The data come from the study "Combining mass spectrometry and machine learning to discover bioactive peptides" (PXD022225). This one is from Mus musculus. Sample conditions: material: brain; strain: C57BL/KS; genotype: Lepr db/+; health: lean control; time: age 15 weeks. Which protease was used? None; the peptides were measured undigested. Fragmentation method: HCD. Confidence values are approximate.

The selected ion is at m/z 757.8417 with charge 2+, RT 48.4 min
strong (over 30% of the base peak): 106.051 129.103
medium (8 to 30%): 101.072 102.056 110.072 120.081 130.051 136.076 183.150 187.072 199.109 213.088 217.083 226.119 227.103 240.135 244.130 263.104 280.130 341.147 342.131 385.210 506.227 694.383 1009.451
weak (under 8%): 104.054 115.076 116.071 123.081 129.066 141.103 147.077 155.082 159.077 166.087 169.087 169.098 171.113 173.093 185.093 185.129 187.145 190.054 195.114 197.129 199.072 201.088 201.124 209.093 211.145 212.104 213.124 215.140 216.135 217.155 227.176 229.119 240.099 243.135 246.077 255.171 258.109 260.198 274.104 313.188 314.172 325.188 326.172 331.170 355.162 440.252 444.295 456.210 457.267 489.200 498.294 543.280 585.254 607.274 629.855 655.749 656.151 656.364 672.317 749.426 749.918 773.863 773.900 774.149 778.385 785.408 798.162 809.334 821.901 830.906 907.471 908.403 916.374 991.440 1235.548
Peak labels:
166.087: y1+ +F
280.130: y2+ +N
506.227: y4+ +PE
607.274: y5+ +T
244.130: b2+ +KD
809.334: b7+
908.403: b8+ +V
1009.451: b9+ +T
1235.548: b11+ +PE
263.104: y2-NH3+
489.200: y4-NH3+
226.119: b2-H2O+
227.103: b2-NH3+
991.440: b9-H2O+
216.135: a2+
341.147: int. PEN
102.056: imm(E)
120.081: imm(F)
136.076: imm(Y)
Peptide call: KDYTGEDVTPENF (prob. 0.99)
Formula: C66H95N15O26; Precursor error: +7.6 ppm; Cleavages seen: 6 of 12; Order not fixed by the main ion series: K1-D2, Y3-D7, P10-E11